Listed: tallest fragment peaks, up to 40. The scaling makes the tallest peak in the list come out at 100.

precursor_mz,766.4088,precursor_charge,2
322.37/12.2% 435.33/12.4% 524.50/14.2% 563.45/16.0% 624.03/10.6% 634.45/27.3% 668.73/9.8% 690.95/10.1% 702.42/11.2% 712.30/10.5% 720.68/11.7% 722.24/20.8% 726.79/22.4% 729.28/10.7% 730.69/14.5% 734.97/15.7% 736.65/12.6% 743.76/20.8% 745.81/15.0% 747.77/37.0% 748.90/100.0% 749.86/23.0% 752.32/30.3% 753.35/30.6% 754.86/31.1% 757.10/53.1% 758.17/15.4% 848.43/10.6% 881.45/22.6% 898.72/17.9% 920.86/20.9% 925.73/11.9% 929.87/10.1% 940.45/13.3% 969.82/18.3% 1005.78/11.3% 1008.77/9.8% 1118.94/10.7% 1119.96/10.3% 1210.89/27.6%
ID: ANEVLEELAQIFR (0.99)
PTMs: none
Chemical formula: C68H110N18O22
Calculated monoisotopic mass: 1530.8042 Da
Precursor mass error: -0.8 ppm
Matched intensity: 33%
Neutral mass: 1530.803 Da
Residues the ladder does not order: A1-V4, F12-R13
Peaks accounted for: 322.37 [y2], 435.33 [y3], 563.45 [y4], 634.45 [y5], 730.69 [y6-NH3], 747.77 [y6], 757.10 [precursor-H2O 2+], 898.72 [b8], 969.82 [b9], 1005.78 [y8], 1118.94 [y9], 1210.89 [b11]

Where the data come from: The sample comes from Selaginella moellendorffii. Protease used: trypsin. The mass spectrometer was Orbitrap Fusion Lumos. The fragment scans are low resolution (about ±0.5 m/z).